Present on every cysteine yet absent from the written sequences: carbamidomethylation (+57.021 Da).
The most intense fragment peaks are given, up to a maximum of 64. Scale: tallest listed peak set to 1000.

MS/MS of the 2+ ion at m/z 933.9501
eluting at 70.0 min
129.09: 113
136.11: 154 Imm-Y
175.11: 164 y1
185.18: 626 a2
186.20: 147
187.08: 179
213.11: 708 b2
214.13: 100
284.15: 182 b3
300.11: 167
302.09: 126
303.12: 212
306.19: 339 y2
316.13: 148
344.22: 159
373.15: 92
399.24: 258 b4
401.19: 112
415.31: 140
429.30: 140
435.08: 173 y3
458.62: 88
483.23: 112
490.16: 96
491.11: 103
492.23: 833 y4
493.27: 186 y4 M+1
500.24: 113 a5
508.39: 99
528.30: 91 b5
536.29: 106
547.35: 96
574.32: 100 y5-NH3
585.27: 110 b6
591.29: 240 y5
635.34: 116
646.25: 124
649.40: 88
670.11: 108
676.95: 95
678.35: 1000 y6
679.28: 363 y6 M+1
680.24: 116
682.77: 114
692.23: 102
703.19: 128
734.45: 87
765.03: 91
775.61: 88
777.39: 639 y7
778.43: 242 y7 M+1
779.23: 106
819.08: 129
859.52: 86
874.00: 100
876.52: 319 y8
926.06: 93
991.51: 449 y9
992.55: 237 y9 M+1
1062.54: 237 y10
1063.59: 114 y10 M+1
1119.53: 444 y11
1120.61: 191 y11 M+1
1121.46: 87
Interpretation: VLADEGYGADVVSVGEMR (prob. 99%)
Elemental formula: C79H127N21O29S
Calculated monoisotopic mass: 1865.8829 Da
Backbone bonds with an ion: 16 of 17
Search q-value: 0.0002
Protein: Diaminopimelate decarboxylase (lysA, A0A147HWL6)
Observed mass: 1865.886 Da
Order taken from the database: V1-L2

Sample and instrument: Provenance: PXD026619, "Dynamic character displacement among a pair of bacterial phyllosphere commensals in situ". The study covers Rhizobium sp. Leaf68 and Sphingomonas sp. Leaf257. Proteins were proteolysed with trypsin. Acquisition: HCD on Orbitrap Fusion. Fragments were measured at unit resolution, so match them within 0.5 m/z.